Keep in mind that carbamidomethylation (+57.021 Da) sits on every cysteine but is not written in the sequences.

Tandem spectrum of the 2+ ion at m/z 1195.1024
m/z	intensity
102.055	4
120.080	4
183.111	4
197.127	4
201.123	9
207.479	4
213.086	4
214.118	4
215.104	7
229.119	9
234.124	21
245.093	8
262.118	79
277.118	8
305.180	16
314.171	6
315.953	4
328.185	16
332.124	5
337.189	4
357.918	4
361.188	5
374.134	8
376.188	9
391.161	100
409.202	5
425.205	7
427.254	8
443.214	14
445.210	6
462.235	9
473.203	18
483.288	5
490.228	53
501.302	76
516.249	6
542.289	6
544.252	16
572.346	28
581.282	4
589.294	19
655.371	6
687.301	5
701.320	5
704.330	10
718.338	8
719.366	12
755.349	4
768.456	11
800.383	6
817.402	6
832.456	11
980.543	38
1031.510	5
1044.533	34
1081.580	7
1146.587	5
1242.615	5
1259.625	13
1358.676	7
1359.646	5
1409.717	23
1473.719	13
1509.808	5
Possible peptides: {"NFEVVDLVDVNTPDLM[+15.9949]APVSAK": "99%"}
PTMs: oxidation on M16; Precursor mass error: +0.8 ppm
Interpreted peaks: {"102.055": "Imm-E", "120.080": "Imm-F", "197.127": "PV internal", "201.123": "y2-NH3", "213.086": "PD internal", "214.118": "VN internal", "215.104": "VD internal", "229.119": "EV internal", "234.124": "a2", "245.093": "b2-NH3", "262.118": "b2", "277.118": "FE internal", "305.180": "y3", "314.171": "VVD internal", "328.185": "EVV internal", "374.134": "b3-NH3", "376.188": "FEV internal", "391.161": "b3", "427.254": "VVDL internal", "443.214": "EVVD internal", "462.235": "a4", "473.203": "b4-NH3", "483.288": "y5-H2O", "490.228": "b4", "501.302": "y5", "572.346": "y6", "589.294": "b5", "655.371": "y7-CH4SO", "687.301": "b6-NH3", "704.330": "b6", "719.366": "y7", "768.456": "y8-CH4SO", "800.383": "b7-NH3", "817.402": "b7", "832.456": "y8", "980.543": "y10-CH4SO", "1031.510": "b9", "1044.533": "y10", "1081.580": "y11-CH4SO", "1242.615": "y12-NH3", "1259.625": "y12", "1358.676": "y13", "1409.717": "y14-CH4SO", "1473.719": "y14"}

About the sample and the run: Cleavage enzyme: trypsin. Data acquired on Orbitrap Fusion Lumos.